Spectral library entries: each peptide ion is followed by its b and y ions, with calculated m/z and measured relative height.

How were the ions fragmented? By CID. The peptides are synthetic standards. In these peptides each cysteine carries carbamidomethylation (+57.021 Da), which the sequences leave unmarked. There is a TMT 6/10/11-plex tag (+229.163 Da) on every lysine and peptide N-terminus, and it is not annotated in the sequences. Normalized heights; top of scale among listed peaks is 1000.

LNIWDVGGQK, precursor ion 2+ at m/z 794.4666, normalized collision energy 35
[343.254, 130] "b1"
[376.276, 90] "y1"
[457.297, 240] "b2"
[504.334, 20] "y2"
[561.356, 90] "y3"
[570.381, 220] "b3"
[618.377, 410] "y4"
[717.446, 960] "y5"
[756.461, 160] "b4"
[832.473, 270] "y6"
[871.488, 1000] "b5"
[970.556, 230] "b6"
[1018.552, 360] "y7"
[1027.577, 80] "b7"
[1084.599, 30] "b8"
[1131.636, 110] "y8"
[1212.657, 80] "b9"
[1245.679, 240] "y9"

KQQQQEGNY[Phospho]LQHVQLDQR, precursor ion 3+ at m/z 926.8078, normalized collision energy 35
[303.178, 260] "y2"
[418.204, 30] "y3"
[422.276, 30] "b3²⁺"
[448.241, 20] "y7²⁺"
[486.306, 50] "b4²⁺"
[531.289, 50] "y4"
[550.335, 70] "b5²⁺"
[587.428, 40] "b1"
[614.856, 120] "b6²⁺"
[643.367, 60] "b7²⁺"
[659.347, 180] "y5"
[690.327, 10] "y10²⁺"
[700.388, 110] "b8²⁺"
[715.487, 40] "b2"
[747.348, 20] "y11²⁺"
[758.416, 130] "y6"
[775.859, 100] "y12²⁺"
[821.903, 90] "b9²⁺"
[840.380, 20] "y13²⁺"
[843.545, 50] "b3"
[878.445, 330] "b10²⁺"
[904.410, 60] "y14²⁺"
[942.474, 130] "b11²⁺"
[971.604, 100] "b4"
[1011.004, 240] "b12²⁺"
[1023.533, 90] "y8"
[1032.468, 10] "y16²⁺"
[1060.538, 210] "b13²⁺"
[1099.662, 30] "b5"
[1124.567, 110] "b14²⁺"
[1136.617, 60] "y9"
[1181.109, 100] "b15²⁺"
[1228.705, 70] "b6"
[1238.623, 1000] "b16²⁺"
[1285.726, 20] "b7"
[1302.652, 90] "b17²⁺"
[1379.647, 30] "y10"
[1399.769, 20] "b8"
[1550.711, 60] "y12"
[1679.754, 10] "y13"

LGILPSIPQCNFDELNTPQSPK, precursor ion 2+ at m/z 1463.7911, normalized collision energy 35
[473.328, 300] "y2"
[513.360, 480] "b3"
[560.361, 150] "y3"
[626.444, 850] "b4"
[688.419, 30] "y4"
[723.497, 60] "b5"
[785.472, 1000] "y5"
[809.917, 20] "y12²⁺"
[810.529, 410] "b6"
[886.520, 230] "y6"
[923.613, 690] "b7"
[1000.562, 230] "y7"
[1002.488, 120] "y15²⁺"
[1020.665, 10] "b8"
[1059.030, 50] "y16²⁺"
[1113.646, 210] "y8"
[1148.724, 60] "b9"
[1151.073, 70] "y18²⁺"
[1207.615, 70] "y19²⁺"
[1242.689, 490] "y9"
[1292.668, 10] "y21²⁺"
[1308.755, 30] "b10"
[1357.716, 110] "y10"
[1422.798, 30] "b11"
[1504.785, 80] "y11"
[1569.866, 70] "b12"
[1618.827, 80] "y12"
[1684.893, 390] "b13"
[1778.858, 80] "y13"
[1813.936, 130] "b14"
[1906.917, 20] "y14"
[1927.020, 120] "b15"

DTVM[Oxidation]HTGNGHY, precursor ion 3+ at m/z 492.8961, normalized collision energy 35
[182.081, 38] "y1"
[319.140, 13] "y2"
[345.197, 51] "b1"
[376.162, 25] "y3"
[393.170, 63] "y7²⁺"
[415.207, 114] "b5²⁺"
[446.245, 25] "b2"
[465.731, 1000] "b6²⁺"
[545.313, 127] "b3"
[547.226, 152] "y5"
[551.263, 25] "b8²⁺"
[566.746, 51] "y10²⁺"
[579.774, 165] "b9²⁺"
[648.274, 316] "y6"
[692.349, 89] "b4"
[785.333, 51] "y7"

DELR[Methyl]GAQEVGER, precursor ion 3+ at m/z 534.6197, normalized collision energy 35
[175.119, 120] "y1"
[230.629, 30] "y4²⁺"
[304.162, 10] "y2"
[345.197, 180] "b1"
[359.180, 10] "y6²⁺"
[361.183, 50] "y3"
[379.224, 90] "b4²⁺"
[394.698, 10] "y7²⁺"
[407.735, 30] "b5²⁺"
[423.209, 10] "y8²⁺"
[443.253, 30] "b6²⁺"
[460.251, 210] "y4"
[474.240, 480] "b2"
[507.283, 150] "b7²⁺"
[508.268, 80] "y9²⁺"
[564.810, 760] "y10²⁺"
[571.804, 500] "b8²⁺"
[587.324, 100] "b3"
[589.294, 70] "y5"
[621.338, 190] "b9²⁺"
[629.331, 270] "y11²⁺"
[649.849, 240] "b10²⁺"
[714.370, 1000] "b11²⁺"
[717.353, 50] "y6"
[788.390, 40] "y7"
[845.411, 120] "y8"

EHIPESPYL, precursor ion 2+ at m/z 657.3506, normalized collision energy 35
[295.165, 60] "y2"
[359.213, 20] "b1"
[392.218, 280] "y3"
[418.229, 20] "b5²⁺"
[461.745, 70] "b6²⁺"
[479.250, 120] "y4"
[496.272, 170] "b2"
[510.272, 90] "b7²⁺"
[591.803, 300] "b8²⁺"
[608.293, 60] "y5"
[609.356, 1000] "b3"
[705.345, 570] "y6"
[706.409, 190] "b4"
[818.429, 50] "y7"
[835.451, 190] "b5"
[922.483, 390] "b6"

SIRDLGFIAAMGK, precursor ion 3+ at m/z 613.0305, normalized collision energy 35
[282.672, 30] "y3²⁺"
[293.697, 30] "b3²⁺"
[318.191, 10] "y4²⁺"
[351.211, 260] "b4²⁺"
[353.710, 20] "y5²⁺"
[376.276, 140] "y1"
[407.753, 30] "b5²⁺"
[430.286, 20] "b2"
[433.297, 630] "y2"
[436.264, 30] "b6²⁺"
[509.798, 230] "b7²⁺"
[564.338, 470] "y3"
[566.340, 580] "b8²⁺"
[568.839, 20] "y9²⁺"
[586.387, 20] "b3"
[601.858, 560] "b9²⁺"
[635.375, 370] "y4"
[637.377, 1000] "b10²⁺"
[701.414, 20] "b4"
[702.897, 510] "b11²⁺"
[704.403, 40] "y11²⁺"
[706.412, 290] "y5"
[731.408, 130] "b12²⁺"
[760.945, 20] "y12²⁺"
[819.496, 60] "y6"
[1018.588, 60] "b7"
[1023.586, 20] "y8"
[1131.672, 50] "b8"
[1136.670, 70] "y9"
[1202.709, 30] "b9"
[1273.747, 40] "b10"

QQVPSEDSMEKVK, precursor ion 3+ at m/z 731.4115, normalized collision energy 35
[358.229, 120] "b1"
[376.276, 130] "y1"
[416.805, 150] "y3²⁺"
[475.344, 80] "y2"
[481.326, 50] "y4²⁺"
[486.287, 280] "b2"
[546.846, 30] "y5²⁺"
[585.356, 360] "b3"
[590.362, 1000] "y6²⁺"
[647.876, 130] "y7²⁺"
[712.397, 30] "y8²⁺"
[755.913, 40] "y9²⁺"
[769.441, 10] "b5"
[804.439, 840] "y10²⁺"
[832.602, 40] "y3"
[853.974, 180] "y11²⁺"
[859.445, 170] "b11²⁺"
[898.483, 50] "b6"
[908.979, 260] "b12²⁺"
[918.003, 130] "y12²⁺"
[961.645, 30] "y4"
[1013.510, 310] "b7"
[1100.542, 20] "b8"
[1179.717, 30] "y6"
[1231.583, 10] "b9"
[1360.625, 40] "b10"
[1607.871, 50] "y10"

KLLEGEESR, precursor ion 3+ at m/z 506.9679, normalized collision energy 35
[175.119, 20] "y1"
[262.151, 300] "y2"
[294.218, 40] "b1²⁺"
[350.760, 70] "b2²⁺"
[391.194, 50] "y3"
[407.302, 90] "b3²⁺"
[471.823, 140] "b4²⁺"
[500.334, 20] "b5²⁺"
[564.855, 290] "b6²⁺"
[577.258, 50] "y5"
[629.376, 1000] "b7²⁺"
[672.892, 110] "b8²⁺"
[706.300, 40] "y6"
[819.384, 20] "y7"
[932.468, 10] "y8"

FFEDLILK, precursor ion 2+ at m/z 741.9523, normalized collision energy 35
[376.276, 882] "y1"
[377.239, 441] "b1"
[415.781, 29] "y5²⁺"
[480.302, 59] "y6²⁺"
[489.360, 588] "y2"
[524.307, 441] "b2"
[553.837, 588] "y7²⁺"
[602.444, 382] "y3"
[653.350, 500] "b3"
[715.528, 1000] "y4"
[768.377, 882] "b4"
[830.555, 294] "y5"
[881.461, 235] "b5"
[959.597, 235] "y6"
[994.545, 353] "b6"
[1106.666, 235] "y7"
[1107.629, 441] "b7"